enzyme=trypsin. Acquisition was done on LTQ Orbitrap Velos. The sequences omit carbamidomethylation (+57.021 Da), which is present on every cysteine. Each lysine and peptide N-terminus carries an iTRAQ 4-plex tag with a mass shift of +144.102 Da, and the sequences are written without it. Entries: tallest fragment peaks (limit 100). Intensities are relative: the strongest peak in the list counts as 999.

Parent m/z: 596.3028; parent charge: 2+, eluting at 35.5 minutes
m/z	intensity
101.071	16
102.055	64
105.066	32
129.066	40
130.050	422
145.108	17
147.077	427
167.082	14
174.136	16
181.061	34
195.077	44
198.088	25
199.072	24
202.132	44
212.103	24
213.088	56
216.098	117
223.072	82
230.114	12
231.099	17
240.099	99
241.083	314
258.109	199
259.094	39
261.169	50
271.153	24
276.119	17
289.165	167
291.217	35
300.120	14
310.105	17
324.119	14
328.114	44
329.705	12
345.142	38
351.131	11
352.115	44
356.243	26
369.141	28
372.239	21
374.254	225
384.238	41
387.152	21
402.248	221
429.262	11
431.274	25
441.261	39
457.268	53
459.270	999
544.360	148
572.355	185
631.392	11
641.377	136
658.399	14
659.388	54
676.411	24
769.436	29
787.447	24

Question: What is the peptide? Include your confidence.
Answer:
1. GSLGISQEEQ (99%)

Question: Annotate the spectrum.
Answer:
y(1) 147.077
y(2) 276.119
b(1) 202.132
b(2) 289.165
b(3) 402.248
b(4) 459.270
b(5) 572.355
b(6) 659.388
b(7) 787.447
y(1)-H2O 129.066
y(1)-NH3 130.050
y(2)-H2O 258.109
y(2)-NH3 259.094
y(3)-H2O 387.152
b(2)-H2O 271.153
b(3)-H2O 384.238
b(4)-H2O 441.261
b(6)-H2O 641.377
b(7)-H2O 769.436
a(1) 174.136
a(2) 261.169
a(3) 374.254
a(4) 431.274
a(5) 544.360
a(6) 631.392
internal SQ-H2O 198.088
internal SQ 216.098
internal SQE 345.142
imm. Q 101.071
imm. E 102.055

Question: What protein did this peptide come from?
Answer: Maspardin (SPG21, Q9NZD8), residues 299 to 308.

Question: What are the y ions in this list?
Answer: y1 and y2.

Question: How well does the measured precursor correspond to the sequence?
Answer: The calculated m/z comes out at 596.3023, for an error of +0.8 ppm.